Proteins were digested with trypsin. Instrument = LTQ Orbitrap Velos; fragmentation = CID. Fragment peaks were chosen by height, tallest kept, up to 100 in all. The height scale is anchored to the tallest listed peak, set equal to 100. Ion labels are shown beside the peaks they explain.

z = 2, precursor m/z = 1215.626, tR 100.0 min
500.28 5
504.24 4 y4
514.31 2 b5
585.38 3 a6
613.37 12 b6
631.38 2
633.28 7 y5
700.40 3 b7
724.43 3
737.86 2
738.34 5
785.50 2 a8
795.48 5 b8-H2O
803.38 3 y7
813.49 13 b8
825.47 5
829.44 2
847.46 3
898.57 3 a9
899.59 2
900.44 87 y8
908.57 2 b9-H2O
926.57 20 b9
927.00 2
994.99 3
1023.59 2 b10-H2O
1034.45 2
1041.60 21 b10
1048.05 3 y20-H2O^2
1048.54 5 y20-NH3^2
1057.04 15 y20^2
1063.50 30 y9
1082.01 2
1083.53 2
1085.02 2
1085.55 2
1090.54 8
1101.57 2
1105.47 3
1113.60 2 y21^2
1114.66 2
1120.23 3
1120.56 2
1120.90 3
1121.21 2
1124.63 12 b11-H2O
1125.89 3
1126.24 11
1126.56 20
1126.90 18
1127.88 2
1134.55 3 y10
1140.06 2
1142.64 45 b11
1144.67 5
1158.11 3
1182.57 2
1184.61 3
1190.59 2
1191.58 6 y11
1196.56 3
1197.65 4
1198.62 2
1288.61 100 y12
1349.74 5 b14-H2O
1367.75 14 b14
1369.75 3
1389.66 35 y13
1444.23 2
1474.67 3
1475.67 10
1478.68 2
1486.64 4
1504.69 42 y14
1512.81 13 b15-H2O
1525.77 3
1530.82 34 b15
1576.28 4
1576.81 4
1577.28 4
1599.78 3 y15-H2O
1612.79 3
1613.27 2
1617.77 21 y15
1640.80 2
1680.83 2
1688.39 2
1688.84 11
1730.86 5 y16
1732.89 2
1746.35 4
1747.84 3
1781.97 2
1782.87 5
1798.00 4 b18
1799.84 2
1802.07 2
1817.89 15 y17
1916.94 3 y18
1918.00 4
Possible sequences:
1. FGLPVVSLIDTPGAYPGIEAEER: very high, 99%
Backbone bonds with an ion: 16 of 22
Measured neutral mass: 2429.237 Da
Stretches of unproven order: F1-G2, P4-V5, G17-I18, A20-R23